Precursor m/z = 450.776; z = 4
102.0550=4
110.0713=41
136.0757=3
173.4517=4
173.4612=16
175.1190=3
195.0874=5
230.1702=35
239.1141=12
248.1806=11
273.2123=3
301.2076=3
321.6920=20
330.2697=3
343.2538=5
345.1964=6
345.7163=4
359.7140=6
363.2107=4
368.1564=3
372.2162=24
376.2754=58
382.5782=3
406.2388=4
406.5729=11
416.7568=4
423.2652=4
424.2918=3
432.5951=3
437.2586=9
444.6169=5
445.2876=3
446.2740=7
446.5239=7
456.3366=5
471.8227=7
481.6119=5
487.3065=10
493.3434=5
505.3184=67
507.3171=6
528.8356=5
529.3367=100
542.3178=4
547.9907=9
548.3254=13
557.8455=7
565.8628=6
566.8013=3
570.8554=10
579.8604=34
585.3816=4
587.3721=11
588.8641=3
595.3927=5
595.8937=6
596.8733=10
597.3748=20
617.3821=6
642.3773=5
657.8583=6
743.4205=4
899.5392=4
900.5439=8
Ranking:
#1 [TMT6plex]-LLEK[TMT6plex]DTHEK[TMT6plex] | 99%
Mods: a TMT 6/10/11-plex tag on the N-terminus, a TMT 6/10/11-plex tag on K4 and a TMT 6/10/11-plex tag on K9
Calculated monoisotopic mass: 1799.0761 Da
Cleavages seen: 8 of 8
From protein: RUN and FYVE domain-containing protein 1 (RUFY1, Q96T51)
Protein positions: 437-445
Observed mass: 1799.075 Da
Residues the ladder does not order: none
Annotation:
imm(E) 102.06
imm(H) 110.07
intact tag 230.17
TH internal 239.11
y3(2+) 321.69
b1 343.25
y4-H2O(2+) 363.21
THE internal 368.16
y4(2+) 372.22
y1 376.28
b7(3+) 432.60
prec-H2O(4+) 446.27
prec-NH3(4+) 446.52
b2 456.34
b4(2+) 471.82
y2-H2O 487.31
y2 505.32
b5(2+) 529.34
b6-H2O(2+) 570.86
b6(2+) 579.86
b3 585.38
y3 642.38
y4 743.42
prec(2+) 900.54

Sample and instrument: This one is from Homo sapiens. Experimental condition: material: sperm from semen; clinical group: normal. The protease used was trypsin. The fragmentation method was HCD, and the measurements were made on Orbitrap Fusion.